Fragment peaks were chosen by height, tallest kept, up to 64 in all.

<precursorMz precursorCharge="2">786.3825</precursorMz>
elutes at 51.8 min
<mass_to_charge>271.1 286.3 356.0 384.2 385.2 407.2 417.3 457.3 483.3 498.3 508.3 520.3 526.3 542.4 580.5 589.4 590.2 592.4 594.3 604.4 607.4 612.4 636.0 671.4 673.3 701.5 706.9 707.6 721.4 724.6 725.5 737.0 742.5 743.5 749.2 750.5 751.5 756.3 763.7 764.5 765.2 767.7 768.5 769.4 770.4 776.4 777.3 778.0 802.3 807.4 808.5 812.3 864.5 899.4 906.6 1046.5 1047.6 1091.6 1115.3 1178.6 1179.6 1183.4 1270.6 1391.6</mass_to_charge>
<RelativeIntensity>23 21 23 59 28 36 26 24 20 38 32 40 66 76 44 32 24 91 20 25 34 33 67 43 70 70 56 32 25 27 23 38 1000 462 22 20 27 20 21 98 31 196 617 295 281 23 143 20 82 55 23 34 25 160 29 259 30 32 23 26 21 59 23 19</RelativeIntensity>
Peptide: VAMSHFEPSEYIR[+6.0201] (secure)
PTMs: a heavy SILAC label on R13
Molecular formula: C64[13C]6H104N18O21S
Mass error: -2.6 ppm
Matched intensity: 25%
Backbone bonds with an ion: 8 of 12
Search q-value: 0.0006
Source protein: Aconitate hydratase, mitochondrial (Aco2, Q99KI0)
Neutral mass: 1570.750 Da
Order not fixed by the main ion series: F6-E7, P8-E10, Y11-I12
Fragment assignments: 457.3 (y3), 498.3 (a5), 508.3 (b5-18), 526.3 (b5), 592.4 (y9(2+)), 701.5 (y11(2+)), 737.0 (y12(2+)), 770.4 (y6), 777.3 (p-18(2+)), 802.3 (b7), 899.4 (y7 or b8), 1046.5 (y8), 1047.6 (y8+i), 1115.3 (b10), 1270.6 (y10), 1391.6 (b12)

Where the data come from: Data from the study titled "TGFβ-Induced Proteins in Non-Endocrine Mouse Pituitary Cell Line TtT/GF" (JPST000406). Sample: Mus musculus. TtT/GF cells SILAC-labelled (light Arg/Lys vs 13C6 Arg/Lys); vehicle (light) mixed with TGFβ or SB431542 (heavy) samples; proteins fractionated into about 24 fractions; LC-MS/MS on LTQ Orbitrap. Conditions of this sample: strain: TtT/GF; material: cultured cells; silac mix: vehicle (light) and TGFβ (heavy); fraction: fraction 10. enzyme=trypsin. Data were collected on LTQ Orbitrap. Expect fragment mass errors of up to 0.5 m/z.